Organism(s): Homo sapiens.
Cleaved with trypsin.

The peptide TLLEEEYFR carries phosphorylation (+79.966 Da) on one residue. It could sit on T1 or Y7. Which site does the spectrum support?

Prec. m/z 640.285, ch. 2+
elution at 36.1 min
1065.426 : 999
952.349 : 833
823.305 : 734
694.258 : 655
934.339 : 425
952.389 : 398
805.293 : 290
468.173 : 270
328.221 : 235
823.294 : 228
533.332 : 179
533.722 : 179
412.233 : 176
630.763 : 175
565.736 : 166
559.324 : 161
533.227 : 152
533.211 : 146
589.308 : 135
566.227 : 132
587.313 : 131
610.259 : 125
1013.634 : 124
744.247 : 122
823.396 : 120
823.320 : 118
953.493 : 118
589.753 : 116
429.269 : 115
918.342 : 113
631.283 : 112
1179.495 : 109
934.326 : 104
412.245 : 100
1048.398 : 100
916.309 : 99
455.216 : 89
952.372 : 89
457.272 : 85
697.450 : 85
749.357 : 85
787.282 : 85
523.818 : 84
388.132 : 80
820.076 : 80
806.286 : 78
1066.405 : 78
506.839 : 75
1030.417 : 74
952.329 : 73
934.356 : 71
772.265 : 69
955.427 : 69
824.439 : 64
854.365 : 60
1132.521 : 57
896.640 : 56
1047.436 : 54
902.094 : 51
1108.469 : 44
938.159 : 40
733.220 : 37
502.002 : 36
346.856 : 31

Ion evidence (y5 at 823.305, y6 at 952.349 and y7 at 1065.426) fits Y7, not T1. Answer: Y7 (TLLEEEY(ph)FR).

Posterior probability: 99%
Interpreted peaks: 1065.426 (y7), 952.349 (y6), 823.305 (y5), 694.258 (y4), 934.339 (y6-H2O), 805.293 (y5-H2O), 328.221 (b3), 533.211 (y7 2+), 589.753 (y8 2+), 429.269 (a4), 631.283 (parent-H2O 2+), 1048.398 (y7-NH3), 457.272 (b4), 388.132 (internal EEE), 806.286 (y5-NH3), 1047.436 (y7-H2O)